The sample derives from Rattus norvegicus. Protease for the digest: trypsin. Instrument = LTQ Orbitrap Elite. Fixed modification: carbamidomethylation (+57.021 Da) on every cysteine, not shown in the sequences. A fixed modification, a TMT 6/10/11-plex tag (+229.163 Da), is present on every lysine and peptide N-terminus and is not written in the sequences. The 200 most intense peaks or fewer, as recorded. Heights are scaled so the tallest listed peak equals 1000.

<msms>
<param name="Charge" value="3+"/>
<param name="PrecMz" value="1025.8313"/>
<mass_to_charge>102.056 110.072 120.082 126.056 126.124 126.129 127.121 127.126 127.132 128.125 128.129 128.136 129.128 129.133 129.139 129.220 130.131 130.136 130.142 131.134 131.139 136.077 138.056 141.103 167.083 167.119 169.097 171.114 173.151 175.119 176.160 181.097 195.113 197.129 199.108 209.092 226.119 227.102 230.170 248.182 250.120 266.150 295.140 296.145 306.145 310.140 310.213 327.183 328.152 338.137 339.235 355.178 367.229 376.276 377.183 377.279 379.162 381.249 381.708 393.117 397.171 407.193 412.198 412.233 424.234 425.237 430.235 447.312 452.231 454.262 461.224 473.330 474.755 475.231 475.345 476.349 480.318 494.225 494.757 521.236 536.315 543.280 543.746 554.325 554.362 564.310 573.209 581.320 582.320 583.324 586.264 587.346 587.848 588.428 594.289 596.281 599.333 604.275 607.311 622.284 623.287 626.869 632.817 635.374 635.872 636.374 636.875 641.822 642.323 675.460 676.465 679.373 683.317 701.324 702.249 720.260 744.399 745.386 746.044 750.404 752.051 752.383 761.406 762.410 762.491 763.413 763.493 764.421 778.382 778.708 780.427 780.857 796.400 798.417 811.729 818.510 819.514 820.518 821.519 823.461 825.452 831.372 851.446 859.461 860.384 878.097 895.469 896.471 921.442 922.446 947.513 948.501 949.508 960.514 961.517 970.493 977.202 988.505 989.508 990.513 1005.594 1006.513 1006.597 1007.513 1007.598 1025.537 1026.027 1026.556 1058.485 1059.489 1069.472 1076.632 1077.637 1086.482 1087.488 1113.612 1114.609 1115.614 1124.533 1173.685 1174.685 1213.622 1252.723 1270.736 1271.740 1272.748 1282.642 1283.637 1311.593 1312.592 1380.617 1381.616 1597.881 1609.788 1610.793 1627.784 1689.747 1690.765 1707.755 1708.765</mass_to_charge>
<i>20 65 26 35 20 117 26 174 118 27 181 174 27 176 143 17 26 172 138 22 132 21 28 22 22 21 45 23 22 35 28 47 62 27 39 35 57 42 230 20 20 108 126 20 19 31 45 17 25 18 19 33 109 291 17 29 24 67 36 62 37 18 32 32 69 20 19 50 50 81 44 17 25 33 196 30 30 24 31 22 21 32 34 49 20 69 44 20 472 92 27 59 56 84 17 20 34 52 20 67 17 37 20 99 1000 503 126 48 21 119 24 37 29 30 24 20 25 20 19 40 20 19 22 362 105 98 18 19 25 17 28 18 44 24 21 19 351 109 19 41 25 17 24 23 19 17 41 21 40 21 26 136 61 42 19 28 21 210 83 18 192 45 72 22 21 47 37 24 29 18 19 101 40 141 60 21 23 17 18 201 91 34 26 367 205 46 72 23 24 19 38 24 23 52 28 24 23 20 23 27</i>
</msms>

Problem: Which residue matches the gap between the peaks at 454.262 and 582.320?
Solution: The gap amounts to 128.058; the matching residue is glutamine (Q) at residue mass 128.059.

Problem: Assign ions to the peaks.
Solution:
- 376.276: y1
- 475.345: y2
- 588.428: y3
- 675.460: y4
- 762.491: y5
- 819.514: y6
- 1005.594: y7
- 1076.632: y8
- 1173.685: y9
- 587.346: y9^2+
- 1270.736: y10
- 635.872: y10^2+
- 1597.881: y13
- 367.229: b1
- 454.262: b2
- 582.320: b3
- 679.373: b4
- 860.384: b5
- 1086.482: b7
- 543.746: b7^2+
- 1311.593: b9
- 1252.723: y10-H2O
- 626.869: y10-H2O^2+
- 564.310: b3-H2O
- 762.410: b5-H3PO4
- 381.708: b5-H3PO4^2+
- 859.461: b6-H3PO4
- 430.235: b6-H3PO4^2+
- 988.505: b7-H3PO4
- 494.757: b7-H3PO4^2+
- 543.280: b8-H3PO4^2+
- 1213.622: b9-H3PO4
- 607.311: b9-H3PO4^2+
- 1380.617: b10-H3PO4
- 1707.755: b13-H3PO4
- 339.235: a1
- 554.325: a3
- 1058.485: a7
- 141.103: internal PA-CO
- 167.119: internal PP-CO
- 169.097: internal PA
- 171.114: internal PT-CO
- 181.097: internal PT-H2O
- 195.113: internal PP
- 199.108: internal PT
- 209.092: internal PE-H2O
- 226.119: internal QP
- 227.102: internal PE
- 266.150: internal PPA
- 310.140: internal PTE-H2O
- 328.152: internal PTE
- 355.178: internal PAW
- 393.117: internal PQS[Phospho]
- 412.198: internal PAWG
- 452.231: internal PPAW
- 586.264: internal PAWGSS
- 596.281: internal PPAWGS
- 720.260: internal PQS[Phospho]PTE
- 102.056: imm(E)
- 110.072: imm(H)
- 230.170: cleaved tag
- 126.124: reporter
- 126.129: reporter
- 127.121: reporter
- 127.126: reporter
- 127.132: reporter
- 128.125: reporter
- 128.129: reporter
- 128.136: reporter
- 129.128: reporter
- 129.133: reporter
- 129.139: reporter
- 130.131: reporter
- 130.136: reporter
- 130.142: reporter
- 131.134: reporter
- 131.139: reporter
- 377.279: y1 isotope
- 476.349: y2 isotope
- 583.324: b3 isotope
- 587.848: y9^2+ isotope
- 636.374: y10^2+ isotope
- 636.875: y10^2+ 2nd isotope
- 676.465: y4 isotope
- 763.413: b5-H3PO4 isotope
- 763.493: y5 isotope
- 764.421: b5-H3PO4 2nd isotope
- 820.518: y6 isotope
- 821.519: y6 2nd isotope
- 989.508: b7-H3PO4 isotope
- 990.513: b7-H3PO4 2nd isotope
- 1006.597: y7 isotope
- 1007.598: y7 2nd isotope
- 1059.489: a7 isotope
- 1077.637: y8 isotope
- 1087.488: b7 isotope
- 1174.685: y9 isotope
- 1271.740: y10 isotope
- 1272.748: y10 2nd isotope
- 1312.592: b9 isotope
- 1381.616: b10-H3PO4 isotope
- 1708.765: b13-H3PO4 isotope

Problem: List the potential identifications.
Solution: HSQPT[Phospho]PEPQS[Phospho]PTEPPAWGSSIVK
Confidence: very strong, 99%

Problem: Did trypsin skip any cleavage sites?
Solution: No, none.

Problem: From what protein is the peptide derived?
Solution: DENN domain containing 4C (Dennd4c, A0ABK0L1E9), residues 1012 to 1034; it is shared, with other genes numbering 1.